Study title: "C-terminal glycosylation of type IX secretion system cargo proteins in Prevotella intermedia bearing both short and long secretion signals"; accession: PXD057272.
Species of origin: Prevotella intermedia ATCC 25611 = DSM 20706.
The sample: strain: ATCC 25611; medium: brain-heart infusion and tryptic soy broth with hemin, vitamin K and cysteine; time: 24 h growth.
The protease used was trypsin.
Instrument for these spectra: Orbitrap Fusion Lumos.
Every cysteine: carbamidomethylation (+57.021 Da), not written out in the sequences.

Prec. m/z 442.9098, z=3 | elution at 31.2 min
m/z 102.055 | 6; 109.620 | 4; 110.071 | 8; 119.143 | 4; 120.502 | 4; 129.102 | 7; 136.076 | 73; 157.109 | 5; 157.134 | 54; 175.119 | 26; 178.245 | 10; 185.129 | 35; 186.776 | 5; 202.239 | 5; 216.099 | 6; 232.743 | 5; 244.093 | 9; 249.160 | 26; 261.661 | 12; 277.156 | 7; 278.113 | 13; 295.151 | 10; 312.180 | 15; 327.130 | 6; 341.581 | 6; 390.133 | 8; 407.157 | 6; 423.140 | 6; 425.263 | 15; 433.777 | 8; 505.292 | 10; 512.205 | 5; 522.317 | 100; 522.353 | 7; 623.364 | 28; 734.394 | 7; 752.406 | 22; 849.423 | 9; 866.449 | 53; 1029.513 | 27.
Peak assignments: 175.119 = y1 +R; 312.180 = y2 +H; 425.263 = y3 +L; 522.317 = y4 +P; 261.661 = y4^2; 623.364 = y5 +T; 752.406 = y6 +E; 866.449 = y7 +N; 1029.513 = y8 +Y; 185.129 = b2 +IA; 157.109 = y1-H2O; 295.151 = y2-NH3; 505.292 = y4-NH3; 734.394 = y6-H2O; 849.423 = y7-NH3; 157.134 = a2; 216.099 = internal NE-CO; 244.093 = internal NE; 249.160 = internal LY-CO; 277.156 = internal LY; 278.113 = internal YN; 407.157 = internal YNE; 102.055 = E immonium; 110.071 = H immonium; 136.076 = Y immonium
Match: IALYNETPLHR
ID confidence: 99%
Monoisotopic mass: 1325.7092 Da
Precursor error: -1.2 ppm
Matched intensity: 87%
Bond coverage: 9 of 10
Stretches of unproven order: I1-A2